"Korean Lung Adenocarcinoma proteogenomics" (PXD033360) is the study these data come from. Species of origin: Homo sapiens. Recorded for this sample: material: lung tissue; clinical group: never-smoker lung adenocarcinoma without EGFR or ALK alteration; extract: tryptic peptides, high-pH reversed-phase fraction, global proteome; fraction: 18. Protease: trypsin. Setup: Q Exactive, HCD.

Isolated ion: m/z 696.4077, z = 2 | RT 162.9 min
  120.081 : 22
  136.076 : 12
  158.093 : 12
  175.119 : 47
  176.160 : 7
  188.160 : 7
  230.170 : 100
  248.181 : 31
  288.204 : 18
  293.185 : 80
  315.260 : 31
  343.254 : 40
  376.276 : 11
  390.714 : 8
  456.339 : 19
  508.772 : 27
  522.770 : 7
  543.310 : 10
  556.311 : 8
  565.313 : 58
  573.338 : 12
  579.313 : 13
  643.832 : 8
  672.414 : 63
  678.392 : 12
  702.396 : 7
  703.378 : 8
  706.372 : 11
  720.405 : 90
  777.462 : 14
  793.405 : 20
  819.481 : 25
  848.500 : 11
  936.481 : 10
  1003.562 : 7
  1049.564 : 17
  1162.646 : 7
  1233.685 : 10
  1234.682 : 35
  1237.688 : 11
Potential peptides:
1) [+229.1629]-IITDFPSLTR - high
Mods: a TMT 6/10/11-plex tag on the N-terminus | Formula: C61[13C]4H107N14[15N]O18 | Error: -1.0 ppm | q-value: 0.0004 | Protein's organism: Homo sapiens
Explained peaks:
175.12  y1 +R
573.34  y5
720.41  y6 +F
936.48  y8 +TD
1049.56  y9 +I
343.25  b1 +[+229.1629]-I
456.34  b2 +I
672.41  b4 +TD
819.48  b5 +F
1003.56  b7 +PS
158.09  y1-NH3
556.31  y5-NH3
702.40  y6-H2O
703.38  y6-NH3
315.26  a1
120.08  imm. F
230.17  tag ion